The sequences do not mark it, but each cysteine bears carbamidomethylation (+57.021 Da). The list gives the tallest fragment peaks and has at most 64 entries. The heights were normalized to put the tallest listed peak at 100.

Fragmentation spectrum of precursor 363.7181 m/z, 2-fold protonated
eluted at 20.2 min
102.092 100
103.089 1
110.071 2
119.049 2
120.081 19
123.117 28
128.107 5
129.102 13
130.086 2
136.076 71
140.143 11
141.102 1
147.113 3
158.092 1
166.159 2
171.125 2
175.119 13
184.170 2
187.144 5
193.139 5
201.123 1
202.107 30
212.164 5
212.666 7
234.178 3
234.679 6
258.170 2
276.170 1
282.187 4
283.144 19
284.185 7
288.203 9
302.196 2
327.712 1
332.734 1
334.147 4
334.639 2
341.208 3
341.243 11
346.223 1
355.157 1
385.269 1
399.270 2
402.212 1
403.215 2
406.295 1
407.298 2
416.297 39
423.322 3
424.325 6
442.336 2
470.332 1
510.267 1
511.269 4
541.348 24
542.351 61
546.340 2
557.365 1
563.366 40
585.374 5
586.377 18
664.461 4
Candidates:
1. SPS(-18.01)GKLR, 60%
2. NAPVGIR, 5%
Annotated peaks for the leading candidate:
mz,ion
158.092,y1-NH3
175.119,y1
288.203,y2
399.270,y3-NH3
416.297,y3
542.351,y5

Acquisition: Cleaved with trypsin. Instrument = Q Exactive HF-X.